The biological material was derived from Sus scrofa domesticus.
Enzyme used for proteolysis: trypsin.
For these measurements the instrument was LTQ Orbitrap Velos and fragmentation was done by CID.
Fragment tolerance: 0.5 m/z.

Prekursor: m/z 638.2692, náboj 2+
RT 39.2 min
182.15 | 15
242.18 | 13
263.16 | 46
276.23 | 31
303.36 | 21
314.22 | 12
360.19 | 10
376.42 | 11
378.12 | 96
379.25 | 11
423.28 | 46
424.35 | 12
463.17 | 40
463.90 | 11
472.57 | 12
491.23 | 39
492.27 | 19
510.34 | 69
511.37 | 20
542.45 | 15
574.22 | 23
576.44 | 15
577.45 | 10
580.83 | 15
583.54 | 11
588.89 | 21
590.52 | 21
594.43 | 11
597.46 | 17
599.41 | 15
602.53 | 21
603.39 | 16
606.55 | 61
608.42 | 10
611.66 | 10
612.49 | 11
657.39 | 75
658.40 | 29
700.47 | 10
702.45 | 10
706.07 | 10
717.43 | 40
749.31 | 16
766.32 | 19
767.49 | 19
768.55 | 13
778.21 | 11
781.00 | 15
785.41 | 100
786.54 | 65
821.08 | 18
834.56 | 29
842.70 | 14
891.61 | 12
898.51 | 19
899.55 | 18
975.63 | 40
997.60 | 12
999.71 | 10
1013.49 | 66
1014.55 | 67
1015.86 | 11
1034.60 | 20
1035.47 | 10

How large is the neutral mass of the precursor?
Computed: 1274.524 Da. Method: (m/z − 1.00728) × 2.

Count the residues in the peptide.
Number of residues: 10.

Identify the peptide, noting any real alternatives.
DM[Oxidation]DLQM[Oxidation]SFTR (confidence 0.99)

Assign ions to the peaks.
  263.16 b2
  276.23 y2
  360.19 b3-H2O
  378.12 b3
  379.25 b3 isotope
  423.28 y3
  424.35 y3 isotope
  491.23 b4
  510.34 y4
  511.37 y4 isotope
  580.83 y9++
  657.39 y5
  658.40 y5 isotope
  749.31 b6-NH3
  766.32 b6
  785.41 y6
  786.54 y6 isotope
  898.51 y7
  1013.49 y8

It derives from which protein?
Maestro heat like repeat family member 2B (MROH2B, A0A8D1GKI3), residues 748 to 757 (shared; other genes: 1).